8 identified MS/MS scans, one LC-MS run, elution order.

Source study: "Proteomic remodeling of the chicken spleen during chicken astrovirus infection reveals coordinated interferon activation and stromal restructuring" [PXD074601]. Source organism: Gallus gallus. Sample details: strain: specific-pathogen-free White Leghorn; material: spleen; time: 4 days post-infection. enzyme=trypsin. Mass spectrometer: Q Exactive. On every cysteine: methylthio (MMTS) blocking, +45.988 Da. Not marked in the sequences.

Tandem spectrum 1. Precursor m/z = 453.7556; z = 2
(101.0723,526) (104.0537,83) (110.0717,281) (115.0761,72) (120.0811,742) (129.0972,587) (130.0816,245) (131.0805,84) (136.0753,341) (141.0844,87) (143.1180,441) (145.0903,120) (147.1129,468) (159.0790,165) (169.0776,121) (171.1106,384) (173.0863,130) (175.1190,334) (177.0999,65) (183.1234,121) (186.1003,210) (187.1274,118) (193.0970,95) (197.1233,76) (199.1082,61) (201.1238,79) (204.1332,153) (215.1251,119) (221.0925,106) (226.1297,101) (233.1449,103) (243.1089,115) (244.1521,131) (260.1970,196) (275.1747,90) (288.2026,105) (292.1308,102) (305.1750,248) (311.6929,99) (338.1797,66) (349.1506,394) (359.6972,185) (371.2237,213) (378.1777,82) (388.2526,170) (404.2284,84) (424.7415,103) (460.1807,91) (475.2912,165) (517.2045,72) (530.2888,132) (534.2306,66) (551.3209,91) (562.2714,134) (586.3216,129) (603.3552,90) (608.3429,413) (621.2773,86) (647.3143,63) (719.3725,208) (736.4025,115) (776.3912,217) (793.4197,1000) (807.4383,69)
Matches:
1. IGQGYQIK (confident)
Chemical formula: C41H67N11O12
Share of listed intensity explained: 45%
Marked peaks:
(101.0723,526)[imm. Q] (104.0537,83)[n/a] (110.0717,281)[n/a] (115.0761,72)[n/a] (120.0811,742)[n/a] (129.0972,587)[n/a] (130.0816,245)[n/a] (131.0805,84)[n/a] (136.0753,341)[imm. Y] (141.0844,87)[n/a] (143.1180,441)[a2] (145.0903,120)[n/a] (147.1129,468)[y1] (159.0790,165)[n/a] (169.0776,121)[n/a] (171.1106,384)[b2] (173.0863,130)[n/a] (175.1190,334)[n/a] (177.0999,65)[n/a] (183.1234,121)[n/a] (186.1003,210)[n/a] (187.1274,118)[n/a] (193.0970,95)[n/a] (197.1233,76)[n/a] (199.1082,61)[n/a] (201.1238,79)[n/a] (204.1332,153)[n/a] (215.1251,119)[n/a] (221.0925,106)[n/a] (226.1297,101)[n/a] (233.1449,103)[n/a] (243.1089,115)[int. GQG] (244.1521,131)[n/a] (260.1970,196)[y2] (275.1747,90)[n/a] (288.2026,105)[n/a] (292.1308,102)[n/a] (305.1750,248)[n/a] (311.6929,99)[n/a] (338.1797,66)[b4-H2O] (349.1506,394)[int. QGY] (359.6972,185)[n/a] (371.2237,213)[y3-NH3] (378.1777,82)[n/a] (388.2526,170)[y3] (404.2284,84)[n/a] (424.7415,103)[n/a] (460.1807,91)[n/a] (475.2912,165)[n/a] (517.2045,72)[n/a] (530.2888,132)[n/a] (534.2306,66)[n/a] (551.3209,91)[y4] (562.2714,134)[n/a] (586.3216,129)[n/a] (603.3552,90)[n/a] (608.3429,413)[y5] (621.2773,86)[n/a] (647.3143,63)[b6] (719.3725,208)[y6-NH3] (736.4025,115)[y6] (776.3912,217)[y7-NH3] (793.4197,1000)[y7] (807.4383,69)[n/a]

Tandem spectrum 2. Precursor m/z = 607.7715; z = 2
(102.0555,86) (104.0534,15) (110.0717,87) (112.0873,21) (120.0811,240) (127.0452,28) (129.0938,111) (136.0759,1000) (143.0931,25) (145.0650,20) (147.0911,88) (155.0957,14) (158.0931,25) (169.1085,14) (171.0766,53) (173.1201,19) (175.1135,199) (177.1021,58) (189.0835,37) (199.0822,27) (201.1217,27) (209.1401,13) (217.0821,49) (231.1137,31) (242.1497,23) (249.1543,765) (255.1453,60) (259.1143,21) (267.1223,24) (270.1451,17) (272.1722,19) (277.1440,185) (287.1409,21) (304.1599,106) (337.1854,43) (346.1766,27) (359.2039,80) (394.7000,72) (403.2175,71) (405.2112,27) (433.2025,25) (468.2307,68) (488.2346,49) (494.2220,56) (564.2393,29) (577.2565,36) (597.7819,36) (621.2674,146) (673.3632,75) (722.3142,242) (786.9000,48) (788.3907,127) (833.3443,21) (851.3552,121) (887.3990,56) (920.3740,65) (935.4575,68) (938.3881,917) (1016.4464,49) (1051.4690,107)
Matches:
1. YLSETGMEER (confident)
Chemical formula: C50H79N13O20S
Share of listed intensity explained: 49%
Marked peaks:
(102.0555,86)[imm. E] (104.0534,15)[imm. M] (110.0717,87)[n/a] (112.0873,21)[imm. R-NH3] (120.0811,240)[n/a] (127.0452,28)[n/a] (129.0938,111)[n/a] (136.0759,1000)[imm. Y] (143.0931,25)[n/a] (145.0650,20)[n/a] (147.0911,88)[n/a] (155.0957,14)[n/a] (158.0931,25)[y1-NH3] (169.1085,14)[n/a] (171.0766,53)[n/a] (173.1201,19)[n/a] (175.1135,199)[n/a] (177.1021,58)[n/a] (189.0835,37)[n/a] (199.0822,27)[n/a] (201.1217,27)[int. LS] (209.1401,13)[n/a] (217.0821,49)[int. SE] (231.1137,31)[n/a] (242.1497,23)[n/a] (249.1543,765)[n/a] (255.1453,60)[n/a] (259.1143,21)[n/a] (267.1223,24)[n/a] (270.1451,17)[n/a] (272.1722,19)[n/a] (277.1440,185)[n/a] (287.1409,21)[n/a] (304.1599,106)[y2] (337.1854,43)[n/a] (346.1766,27)[b3-H2O] (359.2039,80)[n/a] (394.7000,72)[n/a] (403.2175,71)[n/a] (405.2112,27)[n/a] (433.2025,25)[y3] (468.2307,68)[n/a] (488.2346,49)[n/a] (494.2220,56)[n/a] (564.2393,29)[y4] (577.2565,36)[n/a] (597.7819,36)[n/a] (621.2674,146)[y5] (673.3632,75)[n/a] (722.3142,242)[y6] (786.9000,48)[n/a] (788.3907,127)[n/a] (833.3443,21)[y7-H2O] (851.3552,121)[y7] (887.3990,56)[n/a] (920.3740,65)[y8-H2O] (935.4575,68)[n/a] (938.3881,917)[y8] (1016.4464,49)[n/a] (1051.4690,107)[y9]

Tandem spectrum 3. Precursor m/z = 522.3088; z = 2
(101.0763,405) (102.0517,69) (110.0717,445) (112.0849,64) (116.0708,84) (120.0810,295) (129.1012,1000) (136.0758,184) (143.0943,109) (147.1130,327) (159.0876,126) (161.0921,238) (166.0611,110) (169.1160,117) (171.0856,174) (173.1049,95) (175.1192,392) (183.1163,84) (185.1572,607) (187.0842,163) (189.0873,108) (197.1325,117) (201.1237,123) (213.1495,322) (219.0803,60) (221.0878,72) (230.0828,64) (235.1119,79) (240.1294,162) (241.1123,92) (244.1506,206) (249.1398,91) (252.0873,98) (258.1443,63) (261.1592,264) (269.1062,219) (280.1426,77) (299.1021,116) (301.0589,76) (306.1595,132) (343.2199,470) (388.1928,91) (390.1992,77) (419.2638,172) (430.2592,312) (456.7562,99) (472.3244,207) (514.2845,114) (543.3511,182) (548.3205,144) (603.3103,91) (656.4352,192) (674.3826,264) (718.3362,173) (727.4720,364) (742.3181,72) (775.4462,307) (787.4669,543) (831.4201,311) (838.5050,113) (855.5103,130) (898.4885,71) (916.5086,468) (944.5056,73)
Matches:
1. TSQAILSPVK (confident)
Chemical formula: C46H82N12O15
Share of listed intensity explained: 21%
Marked peaks:
(101.0763,405)[n/a] (102.0517,69)[n/a] (110.0717,445)[n/a] (112.0849,64)[n/a] (116.0708,84)[n/a] (120.0810,295)[n/a] (129.1012,1000)[y1-H2O] (136.0758,184)[n/a] (143.0943,109)[n/a] (147.1130,327)[y1] (159.0876,126)[n/a] (161.0921,238)[a2] (166.0611,110)[n/a] (169.1160,117)[n/a] (171.0856,174)[n/a] (173.1049,95)[n/a] (175.1192,392)[n/a] (183.1163,84)[n/a] (185.1572,607)[n/a] (187.0842,163)[n/a] (189.0873,108)[b2] (197.1325,117)[n/a] (201.1237,123)[n/a] (213.1495,322)[n/a] (219.0803,60)[n/a] (221.0878,72)[n/a] (230.0828,64)[n/a] (235.1119,79)[n/a] (240.1294,162)[n/a] (241.1123,92)[n/a] (244.1506,206)[n/a] (249.1398,91)[n/a] (252.0873,98)[n/a] (258.1443,63)[n/a] (261.1592,264)[n/a] (269.1062,219)[n/a] (280.1426,77)[n/a] (299.1021,116)[n/a] (301.0589,76)[n/a] (306.1595,132)[n/a] (343.2199,470)[n/a] (388.1928,91)[n/a] (390.1992,77)[n/a] (419.2638,172)[y8-H2O++] (430.2592,312)[n/a] (456.7562,99)[n/a] (472.3244,207)[n/a] (514.2845,114)[n/a] (543.3511,182)[y5] (548.3205,144)[n/a] (603.3103,91)[n/a] (656.4352,192)[y6] (674.3826,264)[n/a] (718.3362,173)[n/a] (727.4720,364)[y7] (742.3181,72)[n/a] (775.4462,307)[n/a] (787.4669,543)[n/a] (831.4201,311)[n/a] (838.5050,113)[y8-NH3] (855.5103,130)[n/a] (898.4885,71)[n/a] (916.5086,468)[n/a] (944.5056,73)[n/a]
Probable co-eluting peptide: KELSDIALR [z=2] - 175.1192 is y1; 258.1443 is b2; 472.3244 is y4; 674.3826 is y6; 787.4669 is y7; 916.5086 is y8

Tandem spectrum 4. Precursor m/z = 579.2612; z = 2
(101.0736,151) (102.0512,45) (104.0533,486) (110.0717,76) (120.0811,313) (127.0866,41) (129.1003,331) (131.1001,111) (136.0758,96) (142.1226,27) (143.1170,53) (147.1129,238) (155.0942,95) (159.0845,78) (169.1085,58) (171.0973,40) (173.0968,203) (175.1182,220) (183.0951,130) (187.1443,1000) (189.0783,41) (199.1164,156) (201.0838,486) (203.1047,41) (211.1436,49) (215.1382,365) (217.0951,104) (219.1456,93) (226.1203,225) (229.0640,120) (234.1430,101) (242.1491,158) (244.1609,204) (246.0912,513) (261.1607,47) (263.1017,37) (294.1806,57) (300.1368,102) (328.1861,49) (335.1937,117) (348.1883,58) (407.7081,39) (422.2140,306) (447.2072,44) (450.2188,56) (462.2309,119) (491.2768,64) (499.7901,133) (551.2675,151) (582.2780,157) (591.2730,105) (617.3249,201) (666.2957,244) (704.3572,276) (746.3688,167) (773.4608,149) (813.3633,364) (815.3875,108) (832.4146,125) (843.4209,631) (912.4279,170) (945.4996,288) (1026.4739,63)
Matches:
1. MNVFDTDTSK (confident)
Chemical formula: C48H76N12O19S
Share of listed intensity explained: 27%
Marked peaks:
(101.0736,151)[n/a] (102.0512,45)[n/a] (104.0533,486)[imm. M] (110.0717,76)[n/a] (120.0811,313)[imm. F] (127.0866,41)[n/a] (129.1003,331)[n/a] (131.1001,111)[n/a] (136.0758,96)[n/a] (142.1226,27)[n/a] (143.1170,53)[n/a] (147.1129,238)[y1] (155.0942,95)[n/a] (159.0845,78)[n/a] (169.1085,58)[n/a] (171.0973,40)[n/a] (173.0968,203)[n/a] (175.1182,220)[n/a] (183.0951,130)[n/a] (187.1443,1000)[n/a] (189.0783,41)[n/a] (199.1164,156)[n/a] (201.0838,486)[n/a] (203.1047,41)[n/a] (211.1436,49)[n/a] (215.1382,365)[n/a] (217.0951,104)[n/a] (219.1456,93)[n/a] (226.1203,225)[n/a] (229.0640,120)[b2-NH3] (234.1430,101)[y2] (242.1491,158)[n/a] (244.1609,204)[n/a] (246.0912,513)[b2] (261.1607,47)[n/a] (263.1017,37)[n/a] (294.1806,57)[n/a] (300.1368,102)[n/a] (328.1861,49)[n/a] (335.1937,117)[y3] (348.1883,58)[n/a] (407.7081,39)[n/a] (422.2140,306)[n/a] (447.2072,44)[n/a] (450.2188,56)[y4] (462.2309,119)[n/a] (491.2768,64)[n/a] (499.7901,133)[n/a] (551.2675,151)[y5] (582.2780,157)[n/a] (591.2730,105)[n/a] (617.3249,201)[n/a] (666.2957,244)[y6] (704.3572,276)[n/a] (746.3688,167)[n/a] (773.4608,149)[n/a] (813.3633,364)[y7] (815.3875,108)[n/a] (832.4146,125)[n/a] (843.4209,631)[n/a] (912.4279,170)[y8] (945.4996,288)[n/a] (1026.4739,63)[y9]

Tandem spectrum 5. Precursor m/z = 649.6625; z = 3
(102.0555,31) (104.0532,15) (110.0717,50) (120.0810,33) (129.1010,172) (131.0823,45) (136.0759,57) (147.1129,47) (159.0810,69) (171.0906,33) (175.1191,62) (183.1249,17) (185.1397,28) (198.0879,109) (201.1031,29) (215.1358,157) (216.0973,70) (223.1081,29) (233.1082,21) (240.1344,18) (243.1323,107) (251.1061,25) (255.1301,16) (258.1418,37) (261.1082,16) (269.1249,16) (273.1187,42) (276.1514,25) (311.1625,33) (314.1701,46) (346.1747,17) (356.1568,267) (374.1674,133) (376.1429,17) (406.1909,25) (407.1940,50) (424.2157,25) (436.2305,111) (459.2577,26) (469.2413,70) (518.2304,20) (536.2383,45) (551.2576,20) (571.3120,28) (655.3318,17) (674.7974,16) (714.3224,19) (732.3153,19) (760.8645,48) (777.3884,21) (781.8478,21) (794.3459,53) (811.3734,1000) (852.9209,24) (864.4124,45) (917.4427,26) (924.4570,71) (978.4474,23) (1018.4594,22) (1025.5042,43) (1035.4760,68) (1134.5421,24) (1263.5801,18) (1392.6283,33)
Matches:
1. IEALKEEVGNSQLEMEK (confident)
Chemical formula: C82H139N21O31S
Share of listed intensity explained: 28%
Marked peaks:
(102.0555,31)[imm. E] (104.0532,15)[imm. M] (110.0717,50)[n/a] (120.0810,33)[n/a] (129.1010,172)[y1-H2O] (131.0823,45)[n/a] (136.0759,57)[n/a] (147.1129,47)[y1] (159.0810,69)[n/a] (171.0906,33)[n/a] (175.1191,62)[n/a] (183.1249,17)[n/a] (185.1397,28)[n/a] (198.0879,109)[n/a] (201.1031,29)[n/a] (215.1358,157)[a2] (216.0973,70)[n/a] (223.1081,29)[n/a] (233.1082,21)[n/a] (240.1344,18)[n/a] (243.1323,107)[b2] (251.1061,25)[n/a] (255.1301,16)[n/a] (258.1418,37)[y2-H2O] (261.1082,16)[n/a] (269.1249,16)[n/a] (273.1187,42)[n/a] (276.1514,25)[y2] (311.1625,33)[n/a] (314.1701,46)[b3] (346.1747,17)[n/a] (356.1568,267)[n/a] (374.1674,133)[n/a] (376.1429,17)[n/a] (406.1909,25)[n/a] (407.1940,50)[y3] (424.2157,25)[n/a] (436.2305,111)[n/a] (459.2577,26)[n/a] (469.2413,70)[n/a] (518.2304,20)[y4-H2O] (536.2383,45)[y4] (551.2576,20)[n/a] (571.3120,28)[n/a] (655.3318,17)[n/a] (674.7974,16)[n/a] (714.3224,19)[n/a] (732.3153,19)[n/a] (760.8645,48)[y13++] (777.3884,21)[y6] (781.8478,21)[n/a] (794.3459,53)[n/a] (811.3734,1000)[n/a] (852.9209,24)[y15++] (864.4124,45)[y7] (917.4427,26)[y16++] (924.4570,71)[n/a] (978.4474,23)[y8] (1018.4594,22)[y9-NH3] (1025.5042,43)[n/a] (1035.4760,68)[y9] (1134.5421,24)[y10] (1263.5801,18)[y11] (1392.6283,33)[y12]
Probable co-eluting peptide: SANTIPYDFNR [z=2] - 175.1191 is y1; 273.1187 is b3; 374.1674 is b4; 436.2305 is y3; 551.2576 is y4; 714.3224 is y5; 811.3734 is y6; 924.4570 is y7; 1025.5042 is y8

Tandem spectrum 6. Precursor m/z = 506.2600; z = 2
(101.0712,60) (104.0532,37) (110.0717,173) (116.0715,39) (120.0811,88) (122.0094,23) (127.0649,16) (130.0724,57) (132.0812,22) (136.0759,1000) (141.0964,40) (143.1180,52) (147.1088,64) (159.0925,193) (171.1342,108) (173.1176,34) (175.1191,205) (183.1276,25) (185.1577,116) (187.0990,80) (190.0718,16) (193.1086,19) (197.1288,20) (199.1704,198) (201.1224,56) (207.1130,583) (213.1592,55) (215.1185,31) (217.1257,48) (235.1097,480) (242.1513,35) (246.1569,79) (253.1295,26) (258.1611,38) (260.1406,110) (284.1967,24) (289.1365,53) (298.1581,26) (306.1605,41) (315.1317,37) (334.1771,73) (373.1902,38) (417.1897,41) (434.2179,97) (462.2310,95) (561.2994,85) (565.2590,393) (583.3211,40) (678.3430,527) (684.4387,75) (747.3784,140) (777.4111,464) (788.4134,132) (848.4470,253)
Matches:
1. YAVLMQMR (confident)
Chemical formula: C44H74N12O11S2
Share of listed intensity explained: 64%
Marked peaks:
(101.0712,60)[imm. Q] (104.0532,37)[imm. M] (110.0717,173)[n/a] (116.0715,39)[n/a] (120.0811,88)[n/a] (122.0094,23)[n/a] (127.0649,16)[n/a] (130.0724,57)[n/a] (132.0812,22)[n/a] (136.0759,1000)[imm. Y] (141.0964,40)[n/a] (143.1180,52)[n/a] (147.1088,64)[n/a] (159.0925,193)[n/a] (171.1342,108)[n/a] (173.1176,34)[n/a] (175.1191,205)[y1] (183.1276,25)[n/a] (185.1577,116)[n/a] (187.0990,80)[n/a] (190.0718,16)[n/a] (193.1086,19)[n/a] (197.1288,20)[n/a] (199.1704,198)[n/a] (201.1224,56)[n/a] (207.1130,583)[a2] (213.1592,55)[int. VL] (215.1185,31)[n/a] (217.1257,48)[n/a] (235.1097,480)[b2] (242.1513,35)[n/a] (246.1569,79)[n/a] (253.1295,26)[n/a] (258.1611,38)[n/a] (260.1406,110)[n/a] (284.1967,24)[int. AVL] (289.1365,53)[y2-NH3] (298.1581,26)[n/a] (306.1605,41)[y2] (315.1317,37)[n/a] (334.1771,73)[b3] (373.1902,38)[int. LMQ] (417.1897,41)[y3-NH3] (434.2179,97)[y3] (462.2310,95)[n/a] (561.2994,85)[n/a] (565.2590,393)[y4] (583.3211,40)[n/a] (678.3430,527)[y5] (684.4387,75)[n/a] (747.3784,140)[n/a] (777.4111,464)[y6] (788.4134,132)[n/a] (848.4470,253)[y7]

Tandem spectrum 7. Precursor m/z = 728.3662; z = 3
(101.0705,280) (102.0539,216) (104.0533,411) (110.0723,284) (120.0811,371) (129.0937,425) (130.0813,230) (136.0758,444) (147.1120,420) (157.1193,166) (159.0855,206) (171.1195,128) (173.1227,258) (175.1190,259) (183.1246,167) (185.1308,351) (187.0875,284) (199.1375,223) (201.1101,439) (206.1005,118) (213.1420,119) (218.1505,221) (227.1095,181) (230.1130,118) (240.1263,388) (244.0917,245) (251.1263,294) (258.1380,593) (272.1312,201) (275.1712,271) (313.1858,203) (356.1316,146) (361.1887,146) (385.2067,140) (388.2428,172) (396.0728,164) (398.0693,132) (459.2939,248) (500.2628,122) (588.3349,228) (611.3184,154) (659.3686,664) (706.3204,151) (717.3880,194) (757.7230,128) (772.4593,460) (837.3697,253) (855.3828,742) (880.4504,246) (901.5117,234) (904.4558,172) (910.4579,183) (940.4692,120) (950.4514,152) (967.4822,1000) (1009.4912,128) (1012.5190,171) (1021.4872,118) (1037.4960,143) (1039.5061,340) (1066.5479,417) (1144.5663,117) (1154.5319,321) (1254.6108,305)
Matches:
1. EDVRPEEIADQELAEAIQK (confident)
Chemical formula: C92H151N25O36
Share of listed intensity explained: 33%
Marked peaks:
(101.0705,280)[imm. Q] (102.0539,216)[a1] (104.0533,411)[n/a] (110.0723,284)[n/a] (120.0811,371)[n/a] (129.0937,425)[n/a] (130.0813,230)[n/a] (136.0758,444)[n/a] (147.1120,420)[y1] (157.1193,166)[n/a] (159.0855,206)[n/a] (171.1195,128)[n/a] (173.1227,258)[n/a] (175.1190,259)[n/a] (183.1246,167)[n/a] (185.1308,351)[n/a] (187.0875,284)[n/a] (199.1375,223)[n/a] (201.1101,439)[n/a] (206.1005,118)[n/a] (213.1420,119)[n/a] (218.1505,221)[n/a] (227.1095,181)[n/a] (230.1130,118)[n/a] (240.1263,388)[n/a] (244.0917,245)[n/a] (251.1263,294)[n/a] (258.1380,593)[n/a] (272.1312,201)[n/a] (275.1712,271)[y2] (313.1858,203)[int. AIQ] (356.1316,146)[n/a] (361.1887,146)[n/a] (385.2067,140)[int. LAEA] (388.2428,172)[n/a] (396.0728,164)[n/a] (398.0693,132)[n/a] (459.2939,248)[y4] (500.2628,122)[n/a] (588.3349,228)[y5] (611.3184,154)[n/a] (659.3686,664)[y6] (706.3204,151)[b12++] (717.3880,194)[n/a] (757.7230,128)[n/a] (772.4593,460)[y7] (837.3697,253)[b7-H2O] (855.3828,742)[b7] (880.4504,246)[n/a] (901.5117,234)[y8] (904.4558,172)[n/a] (910.4579,183)[n/a] (940.4692,120)[n/a] (950.4514,152)[b8-H2O] (967.4822,1000)[n/a] (1009.4912,128)[n/a] (1012.5190,171)[y9-NH3] (1021.4872,118)[b9-H2O] (1037.4960,143)[n/a] (1039.5061,340)[b9] (1066.5479,417)[n/a] (1144.5663,117)[n/a] (1154.5319,321)[b10] (1254.6108,305)[n/a]

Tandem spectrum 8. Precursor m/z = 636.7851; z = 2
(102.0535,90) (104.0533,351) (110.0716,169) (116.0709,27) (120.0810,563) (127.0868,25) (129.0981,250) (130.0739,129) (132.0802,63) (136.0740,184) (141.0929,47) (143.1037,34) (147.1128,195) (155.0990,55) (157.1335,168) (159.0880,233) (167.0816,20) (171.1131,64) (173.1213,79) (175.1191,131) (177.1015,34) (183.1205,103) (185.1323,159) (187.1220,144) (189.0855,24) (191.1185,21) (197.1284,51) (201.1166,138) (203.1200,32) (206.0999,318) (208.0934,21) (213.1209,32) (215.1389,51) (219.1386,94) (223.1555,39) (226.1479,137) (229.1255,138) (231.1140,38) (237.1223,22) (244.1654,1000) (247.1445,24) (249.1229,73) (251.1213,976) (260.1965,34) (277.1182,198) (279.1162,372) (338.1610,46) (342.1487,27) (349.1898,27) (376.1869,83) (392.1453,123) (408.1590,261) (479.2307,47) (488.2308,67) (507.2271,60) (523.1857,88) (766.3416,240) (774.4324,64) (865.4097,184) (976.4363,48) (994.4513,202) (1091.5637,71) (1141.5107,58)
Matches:
1. MFEVMFEDPK (confident)
Chemical formula: C58H85N11O17S2
Share of listed intensity explained: 60%
Marked peaks:
(102.0535,90)[imm. E] (104.0533,351)[imm. M] (110.0716,169)[n/a] (116.0709,27)[n/a] (120.0810,563)[imm. F] (127.0868,25)[n/a] (129.0981,250)[n/a] (130.0739,129)[n/a] (132.0802,63)[n/a] (136.0740,184)[n/a] (141.0929,47)[n/a] (143.1037,34)[n/a] (147.1128,195)[y1] (155.0990,55)[n/a] (157.1335,168)[n/a] (159.0880,233)[n/a] (167.0816,20)[n/a] (171.1131,64)[n/a] (173.1213,79)[n/a] (175.1191,131)[n/a] (177.1015,34)[n/a] (183.1205,103)[n/a] (185.1323,159)[n/a] (187.1220,144)[n/a] (189.0855,24)[n/a] (191.1185,21)[n/a] (197.1284,51)[n/a] (201.1166,138)[n/a] (203.1200,32)[int. VM-CO] (206.0999,318)[n/a] (208.0934,21)[n/a] (213.1209,32)[n/a] (215.1389,51)[n/a] (219.1386,94)[n/a] (223.1555,39)[n/a] (226.1479,137)[n/a] (229.1255,138)[n/a] (231.1140,38)[int. VM] (237.1223,22)[n/a] (244.1654,1000)[y2] (247.1445,24)[n/a] (249.1229,73)[int. FE-CO] (251.1213,976)[a2] (260.1965,34)[n/a] (277.1182,198)[int. FE] (279.1162,372)[b2] (338.1610,46)[n/a] (342.1487,27)[n/a] (349.1898,27)[n/a] (376.1869,83)[int. FEV] (392.1453,123)[int. FED] (408.1590,261)[b3] (479.2307,47)[a4] (488.2308,67)[y4] (507.2271,60)[b4] (523.1857,88)[int. MFED] (766.3416,240)[y6] (774.4324,64)[n/a] (865.4097,184)[y7] (976.4363,48)[y8-H2O] (994.4513,202)[y8] (1091.5637,71)[n/a] (1141.5107,58)[y9]